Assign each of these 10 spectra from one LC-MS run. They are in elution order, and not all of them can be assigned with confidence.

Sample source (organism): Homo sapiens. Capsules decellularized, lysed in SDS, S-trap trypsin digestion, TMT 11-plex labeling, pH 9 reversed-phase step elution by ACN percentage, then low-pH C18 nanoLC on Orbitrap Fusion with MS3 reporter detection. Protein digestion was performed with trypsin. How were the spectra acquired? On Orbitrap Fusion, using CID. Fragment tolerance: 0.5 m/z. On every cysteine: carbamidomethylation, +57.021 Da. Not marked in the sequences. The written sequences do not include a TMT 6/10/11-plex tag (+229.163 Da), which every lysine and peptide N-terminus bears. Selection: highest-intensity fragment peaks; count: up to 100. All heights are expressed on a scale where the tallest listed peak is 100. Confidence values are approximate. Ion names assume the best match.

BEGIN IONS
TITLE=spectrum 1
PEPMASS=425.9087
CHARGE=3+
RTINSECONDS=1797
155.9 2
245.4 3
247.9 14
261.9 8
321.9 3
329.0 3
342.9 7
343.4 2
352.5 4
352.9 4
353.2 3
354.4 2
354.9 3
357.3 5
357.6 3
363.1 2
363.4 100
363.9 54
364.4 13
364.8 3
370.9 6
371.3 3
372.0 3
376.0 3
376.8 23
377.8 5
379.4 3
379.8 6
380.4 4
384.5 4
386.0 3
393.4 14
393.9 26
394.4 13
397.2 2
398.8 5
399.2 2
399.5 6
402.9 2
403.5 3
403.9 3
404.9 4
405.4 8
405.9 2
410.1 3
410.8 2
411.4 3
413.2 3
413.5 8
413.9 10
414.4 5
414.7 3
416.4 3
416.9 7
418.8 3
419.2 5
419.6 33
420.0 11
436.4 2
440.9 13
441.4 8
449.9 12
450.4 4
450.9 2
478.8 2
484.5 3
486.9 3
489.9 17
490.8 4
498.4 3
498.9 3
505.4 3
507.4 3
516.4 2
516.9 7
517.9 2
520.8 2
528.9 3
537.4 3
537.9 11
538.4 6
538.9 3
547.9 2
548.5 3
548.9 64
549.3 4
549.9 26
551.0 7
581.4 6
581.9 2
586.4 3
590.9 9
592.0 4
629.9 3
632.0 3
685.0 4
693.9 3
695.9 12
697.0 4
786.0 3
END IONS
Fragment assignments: -
Interpretation: no reliable match

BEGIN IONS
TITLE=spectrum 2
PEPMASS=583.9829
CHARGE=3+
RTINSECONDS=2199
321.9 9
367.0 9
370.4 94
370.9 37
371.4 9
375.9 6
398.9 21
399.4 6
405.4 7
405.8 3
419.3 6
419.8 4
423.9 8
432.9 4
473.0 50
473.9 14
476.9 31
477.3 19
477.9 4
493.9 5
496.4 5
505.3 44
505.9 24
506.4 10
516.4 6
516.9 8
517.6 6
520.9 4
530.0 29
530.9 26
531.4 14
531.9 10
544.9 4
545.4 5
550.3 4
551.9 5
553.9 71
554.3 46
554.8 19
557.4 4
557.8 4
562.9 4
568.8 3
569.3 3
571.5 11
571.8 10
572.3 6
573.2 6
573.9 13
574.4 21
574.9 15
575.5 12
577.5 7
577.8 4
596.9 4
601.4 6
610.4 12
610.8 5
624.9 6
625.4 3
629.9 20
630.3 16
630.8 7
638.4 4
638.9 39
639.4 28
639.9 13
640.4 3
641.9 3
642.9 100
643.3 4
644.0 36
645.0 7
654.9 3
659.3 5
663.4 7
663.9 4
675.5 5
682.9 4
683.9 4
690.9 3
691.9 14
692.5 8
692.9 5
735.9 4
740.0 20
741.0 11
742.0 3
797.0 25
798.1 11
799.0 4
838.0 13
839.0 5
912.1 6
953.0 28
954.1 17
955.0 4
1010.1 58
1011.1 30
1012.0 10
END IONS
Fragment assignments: 375.9 (y1 +K), 473.0 (y2 +P), 642.9 (y4 +P(+15.99)G), 321.9 (y4++), 740.0 (y5 +P), 370.4 (y5++), 797.0 (y6 +G), 398.9 (y6++), 912.1 (y7 +D), 691.9 (y12++), 367.0 (b1 +H), 423.9 (b2 +G), 520.9 (b3 +P), 690.9 (b5 +P(+15.99)G), 838.0 (b6 +F), 953.0 (b7 +D), 476.9 (b7++), 1010.1 (b8 +G), 505.3 (b8++), 553.9 (b9++ +P), 610.4 (b10++ +P(+15.99)), 638.9 (b11++ +G), 530.0 (y3 or y8++), 473.9 (y2 isotope), 741.0 (y5 isotope), 798.1 (y6 isotope), 839.0 (b6 isotope), 954.1 (b7 isotope), 1011.1 (b8 isotope)
Interpretation: HGPP(+15.99)GFDGPP(+15.99)GPK (confidence 0.65); other (confidence 0.35)

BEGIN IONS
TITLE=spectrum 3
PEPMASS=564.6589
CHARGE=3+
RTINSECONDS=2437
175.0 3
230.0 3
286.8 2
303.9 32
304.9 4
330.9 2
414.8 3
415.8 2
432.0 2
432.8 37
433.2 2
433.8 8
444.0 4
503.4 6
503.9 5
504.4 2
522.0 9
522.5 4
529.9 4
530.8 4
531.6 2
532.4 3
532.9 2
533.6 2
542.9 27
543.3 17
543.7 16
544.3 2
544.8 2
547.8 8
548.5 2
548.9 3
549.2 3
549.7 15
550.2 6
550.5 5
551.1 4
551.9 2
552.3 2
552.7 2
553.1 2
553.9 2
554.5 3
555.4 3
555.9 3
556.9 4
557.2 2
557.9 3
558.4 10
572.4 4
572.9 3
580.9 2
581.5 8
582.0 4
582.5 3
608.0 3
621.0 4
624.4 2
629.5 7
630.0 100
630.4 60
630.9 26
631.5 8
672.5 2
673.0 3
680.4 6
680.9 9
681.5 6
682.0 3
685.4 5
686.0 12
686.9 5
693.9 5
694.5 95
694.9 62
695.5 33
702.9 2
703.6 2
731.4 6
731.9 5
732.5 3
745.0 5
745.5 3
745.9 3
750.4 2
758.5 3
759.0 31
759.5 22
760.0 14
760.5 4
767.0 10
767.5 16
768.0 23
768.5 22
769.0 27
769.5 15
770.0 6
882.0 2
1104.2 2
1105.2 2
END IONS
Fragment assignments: 303.9 (y2 +ER), 432.8 (y3 +E), 547.8 (y4 +N(+0.98)), 680.9 (y9++), 330.9 (b1 +T), 444.0 (b2 +L), 557.2 (b3 +I), 522.0 (b5++ +EK), 630.0 (b7++ +TN(+0.98)), 694.5 (b8++ +E), 759.0 (b9++ +E), 558.4 (precursor-H2O+++)
Interpretation: TLIEKTN(+0.98)EER (confidence 0.95)

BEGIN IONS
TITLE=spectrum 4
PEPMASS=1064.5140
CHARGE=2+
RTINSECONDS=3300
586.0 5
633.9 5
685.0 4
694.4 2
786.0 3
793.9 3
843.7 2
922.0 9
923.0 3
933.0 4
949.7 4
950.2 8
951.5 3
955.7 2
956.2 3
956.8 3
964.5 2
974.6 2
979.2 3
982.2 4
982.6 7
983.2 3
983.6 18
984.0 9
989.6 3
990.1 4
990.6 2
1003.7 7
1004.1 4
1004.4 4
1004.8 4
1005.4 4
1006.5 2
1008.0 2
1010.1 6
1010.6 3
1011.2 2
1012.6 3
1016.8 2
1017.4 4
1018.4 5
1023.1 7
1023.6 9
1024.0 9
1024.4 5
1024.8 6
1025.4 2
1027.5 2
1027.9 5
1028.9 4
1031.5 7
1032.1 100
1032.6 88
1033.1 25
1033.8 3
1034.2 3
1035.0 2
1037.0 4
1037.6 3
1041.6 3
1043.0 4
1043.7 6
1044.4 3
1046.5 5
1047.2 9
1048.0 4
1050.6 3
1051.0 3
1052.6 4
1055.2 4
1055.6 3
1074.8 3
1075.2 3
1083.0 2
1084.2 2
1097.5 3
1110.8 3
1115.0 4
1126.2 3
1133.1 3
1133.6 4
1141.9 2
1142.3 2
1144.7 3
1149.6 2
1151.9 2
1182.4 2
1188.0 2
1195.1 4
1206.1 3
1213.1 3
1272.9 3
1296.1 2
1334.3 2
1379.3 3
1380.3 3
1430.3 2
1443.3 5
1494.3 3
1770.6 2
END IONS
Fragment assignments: 633.9 (y5), 793.9 (y6 +C), 922.0 (y8 +GA), 1195.1 (y10 +CI), 1443.3 (y12 +TM(+15.99)), 586.0 (b3 +EVQ), 685.0 (b4 +V), 786.0 (b5 +T), 1206.1 (b8 +M(+15.99)CI), 1334.3 (b10 +GA), 1494.3 (b11 +C), 1075.2 (b7-H2O), 923.0 (y8 isotope)
Interpretation: EVQVTM(+15.99)CIGACPSQFR (confidence 0.30); other (confidence 0.70)

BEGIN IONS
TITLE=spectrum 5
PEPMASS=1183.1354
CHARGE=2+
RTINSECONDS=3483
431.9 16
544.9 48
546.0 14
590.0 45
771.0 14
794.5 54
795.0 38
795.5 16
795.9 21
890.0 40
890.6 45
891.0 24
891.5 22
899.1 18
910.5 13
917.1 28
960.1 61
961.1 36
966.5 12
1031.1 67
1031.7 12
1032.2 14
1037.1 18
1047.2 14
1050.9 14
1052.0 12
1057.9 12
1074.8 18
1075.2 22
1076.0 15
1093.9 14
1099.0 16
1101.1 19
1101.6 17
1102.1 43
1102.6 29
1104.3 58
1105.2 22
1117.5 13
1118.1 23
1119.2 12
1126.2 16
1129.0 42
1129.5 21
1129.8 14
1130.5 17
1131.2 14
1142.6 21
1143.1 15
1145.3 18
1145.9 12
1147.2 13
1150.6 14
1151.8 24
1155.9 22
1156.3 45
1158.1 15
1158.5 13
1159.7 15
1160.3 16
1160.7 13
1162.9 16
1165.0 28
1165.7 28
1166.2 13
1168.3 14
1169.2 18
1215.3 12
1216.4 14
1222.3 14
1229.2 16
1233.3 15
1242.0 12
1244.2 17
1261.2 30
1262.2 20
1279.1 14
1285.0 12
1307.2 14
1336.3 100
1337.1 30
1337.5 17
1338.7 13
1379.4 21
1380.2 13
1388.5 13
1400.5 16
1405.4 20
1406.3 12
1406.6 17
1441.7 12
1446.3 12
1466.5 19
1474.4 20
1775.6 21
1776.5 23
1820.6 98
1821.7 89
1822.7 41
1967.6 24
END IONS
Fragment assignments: 590.0 (y3 +TLK), 960.1 (y7), 1047.2 (y8 +S), 1104.3 (y9 +G), 1379.4 (y11 +FQ), 1466.5 (y12 +S), 1820.6 (y15 +PEQ), 431.9 (b2 +TT), 544.9 (b3 +I), 771.0 (b5 +PE), 899.1 (b6 +Q), 1261.2 (b9 +SFQ), 1405.4 (b11 +GS), 1775.6 (b15), 1215.3 (y10-NH3), 546.0 (b3 isotope), 961.1 (y7 isotope), 1105.2 (y9 isotope), 1262.2 (b9 isotope), 1380.2 (y11 isotope), 1406.3 (b11 isotope), 1776.5 (b15 isotope), 1821.7 (y15 isotope)
Interpretation: TTIPEQSFQGSPSADTLK (confidence 0.98)

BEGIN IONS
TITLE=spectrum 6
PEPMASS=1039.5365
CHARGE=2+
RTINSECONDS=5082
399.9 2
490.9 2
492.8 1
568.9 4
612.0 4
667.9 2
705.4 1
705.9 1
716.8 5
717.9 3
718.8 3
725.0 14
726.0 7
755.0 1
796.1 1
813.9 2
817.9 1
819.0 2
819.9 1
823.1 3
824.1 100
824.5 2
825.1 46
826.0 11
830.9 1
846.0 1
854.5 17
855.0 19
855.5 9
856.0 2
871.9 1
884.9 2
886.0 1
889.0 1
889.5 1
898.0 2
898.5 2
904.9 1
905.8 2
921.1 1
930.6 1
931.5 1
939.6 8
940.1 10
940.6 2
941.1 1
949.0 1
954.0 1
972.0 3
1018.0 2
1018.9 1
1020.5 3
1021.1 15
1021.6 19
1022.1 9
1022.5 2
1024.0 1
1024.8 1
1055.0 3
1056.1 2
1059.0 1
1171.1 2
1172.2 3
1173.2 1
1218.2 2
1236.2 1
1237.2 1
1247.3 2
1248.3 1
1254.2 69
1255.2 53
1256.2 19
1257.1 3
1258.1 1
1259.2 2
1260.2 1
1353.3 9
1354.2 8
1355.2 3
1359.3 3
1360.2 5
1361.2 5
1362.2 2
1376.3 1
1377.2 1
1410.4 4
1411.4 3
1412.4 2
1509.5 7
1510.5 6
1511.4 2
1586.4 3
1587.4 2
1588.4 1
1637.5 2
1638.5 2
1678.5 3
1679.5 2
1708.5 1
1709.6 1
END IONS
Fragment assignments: 568.9 (y5), 1254.2 (y11), 1353.3 (y12 +V), 1678.5 (y15 +PDL), 399.9 (b2 +GL), 612.0 (b4 +PD), 725.0 (b5 +L), 824.1 (b6 +V), 1410.4 (b11), 1509.5 (b12 +V), 726.0 (b5 isotope), 1255.2 (y11 isotope), 1354.2 (y12 isotope), 1411.4 (b11 isotope), 1510.5 (b12 isotope), 1679.5 (y15 isotope)
Interpretation: GLPDLVPDPNYVQASTY (confidence 0.99)

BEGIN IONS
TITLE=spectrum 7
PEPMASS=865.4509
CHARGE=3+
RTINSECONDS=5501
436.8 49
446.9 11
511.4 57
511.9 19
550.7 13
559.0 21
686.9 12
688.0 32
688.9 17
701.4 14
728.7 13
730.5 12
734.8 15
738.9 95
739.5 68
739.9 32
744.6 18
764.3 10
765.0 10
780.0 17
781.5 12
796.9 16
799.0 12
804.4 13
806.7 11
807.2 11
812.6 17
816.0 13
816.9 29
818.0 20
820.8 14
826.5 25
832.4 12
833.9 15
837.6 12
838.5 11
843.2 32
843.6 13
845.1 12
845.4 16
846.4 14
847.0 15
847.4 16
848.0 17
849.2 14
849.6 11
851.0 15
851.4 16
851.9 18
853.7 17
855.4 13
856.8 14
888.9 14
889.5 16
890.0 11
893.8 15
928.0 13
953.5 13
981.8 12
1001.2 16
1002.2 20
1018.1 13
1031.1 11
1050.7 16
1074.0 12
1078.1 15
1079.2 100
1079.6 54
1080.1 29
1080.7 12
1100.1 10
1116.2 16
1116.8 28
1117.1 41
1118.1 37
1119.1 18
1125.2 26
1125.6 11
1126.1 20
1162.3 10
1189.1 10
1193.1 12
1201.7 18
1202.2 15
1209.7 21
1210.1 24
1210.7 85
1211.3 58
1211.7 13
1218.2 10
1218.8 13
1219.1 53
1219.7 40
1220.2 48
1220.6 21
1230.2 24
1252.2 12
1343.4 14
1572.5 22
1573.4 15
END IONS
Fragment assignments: 436.8 (y3 +FDR), 511.4 (y6++ +LKD), 738.9 (y10++), 853.7 (y12++ +ND), 1125.2 (y17++), 559.0 (b3 +DTL), 688.0 (b4 +Q(+0.98)), 1002.2 (b7 +EAN), 1117.1 (b8 +D), 1230.2 (b9 +I), 1343.4 (b10 +L), 1572.5 (b12 +NN(+0.98)), 843.2 (b13++ +L), 1079.2 (b15++ +KD), 1210.7 (b17++ +FD), 799.0 (b5-H2O), 688.9 (b4 isotope), 1573.4 (b12 isotope)
Interpretation: DTLQ(+0.98)EANDILNN(+0.98)LKDFDR (confidence 0.50); DTLQ(+0.98)EANDILN(+0.98)NLKDFDR (confidence 0.20); DTLQEAN(+0.98)DILNN(+0.98)LKDFDR (confidence 0.10); other (confidence 0.20)
The doubt is over which residue is modified.

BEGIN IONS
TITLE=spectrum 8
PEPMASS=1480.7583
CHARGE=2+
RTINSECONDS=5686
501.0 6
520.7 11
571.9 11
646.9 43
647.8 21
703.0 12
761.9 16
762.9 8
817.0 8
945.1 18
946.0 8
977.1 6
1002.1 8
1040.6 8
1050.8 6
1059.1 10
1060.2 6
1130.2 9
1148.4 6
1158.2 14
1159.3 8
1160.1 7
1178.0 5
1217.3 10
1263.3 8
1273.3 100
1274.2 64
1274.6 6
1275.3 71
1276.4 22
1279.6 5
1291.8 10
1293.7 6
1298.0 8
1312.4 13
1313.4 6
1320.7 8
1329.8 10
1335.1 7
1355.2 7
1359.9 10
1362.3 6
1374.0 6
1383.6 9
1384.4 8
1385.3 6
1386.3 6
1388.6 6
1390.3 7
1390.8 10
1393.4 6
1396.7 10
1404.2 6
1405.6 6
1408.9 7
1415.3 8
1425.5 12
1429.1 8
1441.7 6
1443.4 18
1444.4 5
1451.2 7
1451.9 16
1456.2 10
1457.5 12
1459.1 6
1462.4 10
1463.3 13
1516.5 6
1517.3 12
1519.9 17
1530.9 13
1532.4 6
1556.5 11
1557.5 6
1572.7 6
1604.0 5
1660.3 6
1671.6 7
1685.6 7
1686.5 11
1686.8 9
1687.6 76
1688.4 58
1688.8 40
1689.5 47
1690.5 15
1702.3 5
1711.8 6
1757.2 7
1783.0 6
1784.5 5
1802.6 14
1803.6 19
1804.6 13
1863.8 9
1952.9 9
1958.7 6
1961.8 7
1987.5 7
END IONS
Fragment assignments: 646.9 (y7), 761.9 (y8 +N(+0.98)), 1275.3 (y13), 1517.3 (y15 +LE), 1687.6 (y17 +GL), 1802.6 (y18 +D), 1958.7 (y20 +GV), 501.0 (b3 +LSA), 703.0 (b5 +AM), 945.1 (b7 +LE), 1002.1 (b8 +G), 1059.1 (b9 +G), 1158.2 (b10 +V), 1273.3 (b11 +D), 1443.4 (b13 +GL), 1556.5 (b14 +L), 1685.6 (b15 +E), 1784.5 (y18-H2O), 1312.4 (b12-H2O), 1425.5 (b13-H2O), 571.9 (b4 or y6-H2O), 647.8 (y7 isotope), 762.9 (y8 isotope), 946.0 (b7 isotope), 1060.2 (b9 isotope), 1159.3 (b10 isotope), 1274.2 (b11 isotope), 1276.4 (y13 isotope), 1313.4 (b12-H2O isotope), 1444.4 (b13 isotope), 1557.5 (b14 isotope), 1688.4 (y17 isotope), 1803.6 (y18 isotope)
Interpretation: LSAAMLEGGVDGLLEGLETLN(+0.98)GTEGGAR (confidence 0.85); other (confidence 0.15)

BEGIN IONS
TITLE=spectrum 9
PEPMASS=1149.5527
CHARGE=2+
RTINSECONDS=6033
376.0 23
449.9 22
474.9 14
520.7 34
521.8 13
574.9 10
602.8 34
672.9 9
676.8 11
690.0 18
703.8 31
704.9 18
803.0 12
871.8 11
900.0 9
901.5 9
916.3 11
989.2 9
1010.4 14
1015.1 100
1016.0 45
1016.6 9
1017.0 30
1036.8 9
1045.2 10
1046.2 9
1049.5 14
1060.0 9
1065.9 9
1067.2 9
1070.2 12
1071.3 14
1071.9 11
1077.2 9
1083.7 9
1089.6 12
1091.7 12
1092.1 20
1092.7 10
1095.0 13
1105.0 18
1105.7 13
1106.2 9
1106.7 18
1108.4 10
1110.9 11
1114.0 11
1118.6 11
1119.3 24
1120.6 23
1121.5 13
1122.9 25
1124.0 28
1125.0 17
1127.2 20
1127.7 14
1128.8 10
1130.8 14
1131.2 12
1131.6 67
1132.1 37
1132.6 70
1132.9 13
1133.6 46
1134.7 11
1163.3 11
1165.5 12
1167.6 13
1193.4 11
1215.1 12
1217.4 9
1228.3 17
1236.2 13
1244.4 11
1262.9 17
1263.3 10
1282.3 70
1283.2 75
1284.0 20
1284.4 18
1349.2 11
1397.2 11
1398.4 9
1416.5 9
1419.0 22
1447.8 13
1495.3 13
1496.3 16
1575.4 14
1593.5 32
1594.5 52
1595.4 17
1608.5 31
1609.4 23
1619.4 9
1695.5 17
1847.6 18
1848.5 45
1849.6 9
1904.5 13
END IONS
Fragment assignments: -
Interpretation: no peptide assigned

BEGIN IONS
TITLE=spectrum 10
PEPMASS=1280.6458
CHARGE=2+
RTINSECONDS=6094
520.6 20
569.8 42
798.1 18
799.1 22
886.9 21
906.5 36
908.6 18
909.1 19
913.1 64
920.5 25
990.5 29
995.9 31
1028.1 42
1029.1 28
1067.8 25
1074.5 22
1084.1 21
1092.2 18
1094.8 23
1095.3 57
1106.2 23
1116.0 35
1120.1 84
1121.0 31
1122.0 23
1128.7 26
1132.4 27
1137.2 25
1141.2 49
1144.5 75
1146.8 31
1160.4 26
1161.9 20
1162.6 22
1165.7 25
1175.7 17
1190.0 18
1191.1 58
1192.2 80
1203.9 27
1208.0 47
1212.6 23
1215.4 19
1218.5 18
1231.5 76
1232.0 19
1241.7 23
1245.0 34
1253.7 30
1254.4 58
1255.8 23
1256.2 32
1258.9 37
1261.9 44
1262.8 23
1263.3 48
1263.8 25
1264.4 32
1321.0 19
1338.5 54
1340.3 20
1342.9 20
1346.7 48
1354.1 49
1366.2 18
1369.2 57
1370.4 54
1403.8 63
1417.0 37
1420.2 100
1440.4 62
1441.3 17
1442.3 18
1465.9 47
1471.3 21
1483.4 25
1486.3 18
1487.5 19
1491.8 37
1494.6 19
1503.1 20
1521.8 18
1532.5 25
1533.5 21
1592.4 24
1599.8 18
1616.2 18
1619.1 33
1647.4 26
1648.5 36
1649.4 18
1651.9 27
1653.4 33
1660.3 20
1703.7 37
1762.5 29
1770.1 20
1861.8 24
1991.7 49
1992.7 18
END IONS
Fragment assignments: 1120.1 (y8), 1191.1 (y9 +A), 1532.5 (y12 +LEV), 1647.4 (y13 +D), 1762.5 (y14 +D), 995.9 (y16++ +VE), 1094.8 (y18++ +VV), 798.1 (b6), 913.1 (b7 +D), 1028.1 (b8 +D), 1141.2 (b9 +L), 1440.4 (b12 +EVA), 1029.1 (b8 isotope), 1121.0 (y8 isotope), 1441.3 (b12 isotope), 1533.5 (y12 isotope)
Interpretation: AAVVVEDDLEVAPDFFEYFR (confidence 0.30); other (confidence 0.70)